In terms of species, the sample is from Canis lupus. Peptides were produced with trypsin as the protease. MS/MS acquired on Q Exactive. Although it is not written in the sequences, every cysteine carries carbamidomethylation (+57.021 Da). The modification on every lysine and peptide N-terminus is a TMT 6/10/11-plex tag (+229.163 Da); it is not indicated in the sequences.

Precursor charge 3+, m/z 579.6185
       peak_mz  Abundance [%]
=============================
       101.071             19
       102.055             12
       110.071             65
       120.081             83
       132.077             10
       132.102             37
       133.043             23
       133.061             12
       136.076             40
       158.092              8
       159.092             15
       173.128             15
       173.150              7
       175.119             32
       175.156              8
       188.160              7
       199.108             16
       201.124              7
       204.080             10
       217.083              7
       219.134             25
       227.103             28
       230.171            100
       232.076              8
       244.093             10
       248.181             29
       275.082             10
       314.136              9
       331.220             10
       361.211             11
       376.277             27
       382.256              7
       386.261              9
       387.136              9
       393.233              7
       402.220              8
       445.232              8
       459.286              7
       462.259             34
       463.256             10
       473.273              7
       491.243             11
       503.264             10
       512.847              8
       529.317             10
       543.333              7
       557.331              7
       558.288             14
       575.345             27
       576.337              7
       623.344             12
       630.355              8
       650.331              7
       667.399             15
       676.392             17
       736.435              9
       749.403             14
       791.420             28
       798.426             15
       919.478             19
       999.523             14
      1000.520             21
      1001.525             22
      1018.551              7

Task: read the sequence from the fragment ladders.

The neutral mass is 1735.834 Da for the 3+ precursor at m/z 579.6185.

y ladder (C-terminus first), start = water + proton (19.018):
y1 132.102: +113.084 = L/I
y2 219.134: +87.032 = S
y4 445.232: +226.098 = tentatively E + P, order unknown
Interval from the last y ion to the full peptide (MH+): 1291.61 = a gap, not read here

b series (read from the N-terminus; start 1.007, a proton):
b1 361.211: +360.204 = M with the terminal +229.16
b2 462.259: +101.048 = T
b3 575.345: +113.086 = L/I
b4 676.392: +101.047 = T
b5 791.420: +115.028 = D
b6 919.478: +128.058 = Q
b7 1018.551: +99.073 = V

From b 1018.551, y 445.232 and the neutral mass: 274.07 = tentatively C(+57.02) + N, order unknown

Combined: MTLTDQV[gap 274.07][gap 226.098]SL. These steps give only the mass of each gap. Read L as L or I.

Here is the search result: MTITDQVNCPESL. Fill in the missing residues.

Gap 274.07 -> NC[Carbamidomethyl] (274.074)
Gap 226.098 -> PE (226.095)
Calculated mass 1735.832 Da; observed 1735.834 Da.

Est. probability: 0.99
Explained peaks: cleaved tag at 230.171, y1 at 132.102, b2 at 462.259, b5 at 791.420, b3 at 575.345, y2 at 219.134, C(cam) immonium at 133.043, b7-NH3 at 1001.525, b6 at 919.478, Q immonium at 101.071, b4 at 676.392, E immonium at 102.055, b1 at 361.211, PES internal at 314.136, CPE internal at 387.136, y4 at 445.232, b3-H2O at 557.331, b7 at 1018.551, y2-H2O at 201.124